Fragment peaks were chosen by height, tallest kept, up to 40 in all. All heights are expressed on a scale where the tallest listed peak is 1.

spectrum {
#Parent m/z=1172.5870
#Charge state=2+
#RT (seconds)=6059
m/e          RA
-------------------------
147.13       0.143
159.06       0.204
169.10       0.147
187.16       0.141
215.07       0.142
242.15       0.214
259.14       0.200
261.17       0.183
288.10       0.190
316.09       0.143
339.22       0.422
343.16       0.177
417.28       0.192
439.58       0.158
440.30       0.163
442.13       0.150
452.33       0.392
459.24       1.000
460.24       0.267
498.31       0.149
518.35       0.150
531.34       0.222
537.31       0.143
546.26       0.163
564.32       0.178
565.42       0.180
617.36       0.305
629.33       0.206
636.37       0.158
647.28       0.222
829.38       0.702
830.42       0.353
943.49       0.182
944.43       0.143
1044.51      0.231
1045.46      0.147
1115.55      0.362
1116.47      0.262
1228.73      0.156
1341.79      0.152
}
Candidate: TGEEFTPLQLLATNPDGTPTGGK, probability 0.99
Modifications: none; Precursor mass error: +0.0 ppm; Matched intensity: 61%; Cleavages seen: 14 of 22; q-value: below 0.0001; Source protein: Multifunctional 2-oxoglutarate metabolism enzyme (kgd, A0R2B1); Taxon: Mycolicibacterium smegmatis; Neutral mass: 2343.159 Da
Interpreted peaks:
- y1, 147.13
- y3, 261.17
- y5, 459.24
- y7, 617.36
- y9, 829.38
- y10, 943.49
- y11, 1044.51
- y12, 1115.55
- y13, 1228.73
- y14, 1341.79
- b2, 159.06
- b3, 288.10
- b4, 417.28
- b5, 564.32
- y2-NH3, 187.16
- b5-H2O, 546.26
- b6-H2O, 647.28
- y5 M+1, 460.24
- y9 M+1, 830.42
- y11 M+1, 1045.46
- y12 M+1, 1116.47

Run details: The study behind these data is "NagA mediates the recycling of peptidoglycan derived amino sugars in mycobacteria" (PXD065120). Taxonomy: Mycolicibacterium smegmatis. Sample conditions: material: whole cells; medium: Middlebrook 7H9; time: mid-exponential phase (OD600 0.8); genotype: nagA deletion mutant. Proteins were cut into peptides with trypsin. The instrument used was Orbitrap Fusion. Fragment m/z values are accurate only to about 0.5.